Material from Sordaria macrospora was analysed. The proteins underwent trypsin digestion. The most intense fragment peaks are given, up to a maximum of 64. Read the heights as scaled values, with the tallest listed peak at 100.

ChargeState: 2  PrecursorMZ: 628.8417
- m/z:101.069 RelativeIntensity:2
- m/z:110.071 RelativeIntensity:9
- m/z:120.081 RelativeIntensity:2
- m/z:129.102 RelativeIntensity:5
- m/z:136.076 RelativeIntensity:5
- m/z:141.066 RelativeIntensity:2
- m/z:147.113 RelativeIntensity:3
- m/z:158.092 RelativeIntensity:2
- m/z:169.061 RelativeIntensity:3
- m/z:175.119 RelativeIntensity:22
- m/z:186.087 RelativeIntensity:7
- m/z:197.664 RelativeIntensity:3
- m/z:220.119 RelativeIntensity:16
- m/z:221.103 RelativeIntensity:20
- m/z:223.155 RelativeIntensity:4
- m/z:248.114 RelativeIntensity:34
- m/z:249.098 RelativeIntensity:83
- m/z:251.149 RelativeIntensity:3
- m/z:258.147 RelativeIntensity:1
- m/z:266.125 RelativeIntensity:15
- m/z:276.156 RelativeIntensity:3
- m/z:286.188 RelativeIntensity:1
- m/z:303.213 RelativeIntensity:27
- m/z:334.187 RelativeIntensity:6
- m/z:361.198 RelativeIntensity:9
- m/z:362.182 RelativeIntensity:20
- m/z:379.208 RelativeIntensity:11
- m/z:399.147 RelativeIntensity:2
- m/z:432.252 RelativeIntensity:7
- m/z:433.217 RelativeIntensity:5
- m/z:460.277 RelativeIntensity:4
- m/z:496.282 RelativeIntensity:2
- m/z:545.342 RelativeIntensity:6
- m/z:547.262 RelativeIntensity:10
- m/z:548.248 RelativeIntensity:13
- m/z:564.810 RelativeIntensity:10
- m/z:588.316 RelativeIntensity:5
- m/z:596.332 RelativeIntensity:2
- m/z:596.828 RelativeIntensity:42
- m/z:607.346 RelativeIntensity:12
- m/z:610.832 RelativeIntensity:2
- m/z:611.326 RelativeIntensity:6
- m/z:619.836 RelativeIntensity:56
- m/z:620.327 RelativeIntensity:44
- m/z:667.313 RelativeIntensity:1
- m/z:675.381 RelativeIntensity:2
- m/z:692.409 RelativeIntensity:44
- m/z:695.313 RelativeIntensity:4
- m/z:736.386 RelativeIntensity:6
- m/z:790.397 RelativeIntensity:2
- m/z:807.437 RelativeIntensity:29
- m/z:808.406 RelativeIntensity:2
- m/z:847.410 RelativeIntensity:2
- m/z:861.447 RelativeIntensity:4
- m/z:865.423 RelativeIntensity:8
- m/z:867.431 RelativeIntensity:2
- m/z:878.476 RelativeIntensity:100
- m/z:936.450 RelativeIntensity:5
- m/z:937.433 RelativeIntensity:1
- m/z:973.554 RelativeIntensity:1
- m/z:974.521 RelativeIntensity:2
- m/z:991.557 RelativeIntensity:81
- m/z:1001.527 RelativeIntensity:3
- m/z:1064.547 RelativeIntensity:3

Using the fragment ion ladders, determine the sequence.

The precursor is at m/z 628.8417, its charge is 2+, and its neutral mass is 1255.669 Da.

Start at 19.018 (water plus a proton) and follow the y series from the C-terminus:
y1 175.119: +156.101 = R
y2 303.213: +128.094 = K
y3 432.252: +129.039 = E
y4 545.342: +113.090 = L/I
y5 692.409: +147.067 = F
y6 807.437: +115.028 = D
y7 878.476: +71.039 = A
y8 991.557: +113.081 = L/I
Interval from the last y ion to the full peptide (MH+): 265.12 = a gap that could be H + Q

We read the b series from the N-terminus, starting from a proton (1.007):
b2 266.125: +265.118 = a gap that could be H + Q
b3 379.208: +113.083 = L/I

So far the sequence reads {265.118}LADFLEKR, with masses in place of the unread parts. I and L are not distinguished.

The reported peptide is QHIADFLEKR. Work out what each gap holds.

QH weighs 265.117, for the gap of 265.118.
Its calculated mass is 1255.667 Da, and the precursor gives 1255.669.

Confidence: secure, 99%
Explained peaks:
m/z 175.12: y1
m/z 303.21: y2
m/z 432.25: y3
m/z 545.34: y4
m/z 692.41: y5
m/z 807.44: y6
m/z 878.48: y7
m/z 991.56: y8
m/z 496.28: y8 2+
m/z 564.81: y9 2+
m/z 266.13: b2
m/z 379.21: b3
m/z 158.09: y1-NH3
m/z 286.19: y2-NH3
m/z 675.38: y5-NH3
m/z 861.45: y7-NH3
m/z 973.55: y8-H2O
m/z 248.11: b2-H2O
m/z 249.10: b2-NH3
m/z 361.20: b3-H2O
m/z 362.18: b3-NH3
m/z 433.22: b4-NH3
m/z 547.26: b5-H2O
m/z 548.25: b5-NH3
m/z 695.31: b6-NH3
m/z 808.41: b7-NH3
m/z 936.45: b8-H2O
m/z 937.43: b8-NH3
m/z 1064.55: b9-H2O
m/z 101.07: a1
m/z 619.84: parent-H2O 2+
m/z 620.33: parent-NH3 2+
m/z 223.16: internal-HI-CO
m/z 251.15: internal-HI
m/z 258.15: internal-EK
m/z 110.07: H immonium
m/z 120.08: F immonium